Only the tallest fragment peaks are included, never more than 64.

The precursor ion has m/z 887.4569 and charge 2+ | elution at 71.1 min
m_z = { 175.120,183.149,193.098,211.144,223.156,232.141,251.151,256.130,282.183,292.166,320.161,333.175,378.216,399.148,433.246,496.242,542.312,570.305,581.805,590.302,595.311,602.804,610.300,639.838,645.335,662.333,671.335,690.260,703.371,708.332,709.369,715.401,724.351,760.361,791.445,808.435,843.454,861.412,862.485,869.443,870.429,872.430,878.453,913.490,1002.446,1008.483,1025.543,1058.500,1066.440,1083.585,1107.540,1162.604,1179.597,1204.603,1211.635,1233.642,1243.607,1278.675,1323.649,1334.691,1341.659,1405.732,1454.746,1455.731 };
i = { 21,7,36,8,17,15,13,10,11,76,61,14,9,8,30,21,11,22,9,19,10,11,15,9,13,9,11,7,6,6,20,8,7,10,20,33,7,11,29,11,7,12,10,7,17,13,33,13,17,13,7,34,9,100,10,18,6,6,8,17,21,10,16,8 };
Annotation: 333.175 = y3+, 496.242 = y4+, 595.311 = y5+, 724.351 = y6+, 861.412 = y7+, 1008.483 = y8+, 1107.540 = y9+, 1204.603 = y10+, 602.804 = y10++, 1341.659 = y11+, 671.335 = y11++, 1454.746 = y12+, 320.161 = b2+, 433.246 = b3+, 570.305 = b4+, 913.490 = b7+, 1179.597 = b9+, 590.302 = b9++, 1278.675 = b10+, 639.838 = b10++, 1323.649 = y11-H2O+, 662.333 = y11-H2O++, 193.098 = a1+, 292.166 = a2+, 542.312 = a4+, 878.453 = prec-H2O++, 223.156 = int. LH-CO, 251.151 = int. LH, 610.300 = int. PVFHE, 709.369 = int. PVFHEV
Proposed sequence: [+57.0215]-YVLHPVFHEVYGEK (prob. 65%); none of these (prob. 35%)

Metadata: Taxonomy: Bombyx mori. The sample: material: whole animal; time: pupa, day 3 post-pupation; stage: pupa. Proteolysis was carried out with trypsin. Instrument: Orbitrap Exploris 480, HCD.